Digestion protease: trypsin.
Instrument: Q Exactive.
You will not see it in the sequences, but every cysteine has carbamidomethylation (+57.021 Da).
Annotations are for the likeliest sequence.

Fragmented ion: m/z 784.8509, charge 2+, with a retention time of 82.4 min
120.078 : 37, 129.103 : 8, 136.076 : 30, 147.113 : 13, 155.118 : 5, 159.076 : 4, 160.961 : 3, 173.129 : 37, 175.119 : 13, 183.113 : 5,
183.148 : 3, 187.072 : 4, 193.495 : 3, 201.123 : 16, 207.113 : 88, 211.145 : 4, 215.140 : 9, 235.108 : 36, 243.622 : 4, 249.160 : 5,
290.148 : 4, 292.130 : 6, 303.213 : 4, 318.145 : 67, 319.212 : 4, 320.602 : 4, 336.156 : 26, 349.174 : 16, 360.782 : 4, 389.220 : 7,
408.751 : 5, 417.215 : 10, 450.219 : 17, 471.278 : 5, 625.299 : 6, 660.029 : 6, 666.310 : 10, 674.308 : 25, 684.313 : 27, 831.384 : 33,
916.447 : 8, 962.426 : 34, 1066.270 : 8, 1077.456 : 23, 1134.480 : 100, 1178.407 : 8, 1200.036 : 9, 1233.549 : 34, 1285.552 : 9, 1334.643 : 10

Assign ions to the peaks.
y1+ 147.113
y3+ 349.174
y4+ 450.219
y6+ 684.313
y7+ 831.384
y8+ 962.426
y9+ 1077.456
y10+ 1134.480
y11+ 1233.549
b2+ 235.108
b3+ 336.156
y1-H2O+ 129.103
y6-H2O+ 666.310
b3-H2O+ 318.145
b4-H2O+ 417.215
a2+ 207.113
internal TV-CO 173.129
internal TV-H2O 183.113
internal TV 201.123
imm. F 120.078

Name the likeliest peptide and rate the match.
SFTVGDMFSFTSDK 0.99

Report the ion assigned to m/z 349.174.
m/z 349.174 represents y3+, namely the last 3 residues (SDK), charge 1+.

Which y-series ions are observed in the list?
y1, y3, y4, y6, y7, y8, y9, y10 and y11.

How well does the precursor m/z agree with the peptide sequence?
By calculation the m/z is 784.8505, which means an error of +0.5 ppm.

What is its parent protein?
Inorganic anion exchanger, inorganic anion antiporter (PF3D7_1471200, Q8IKC7), residues 291 to 304.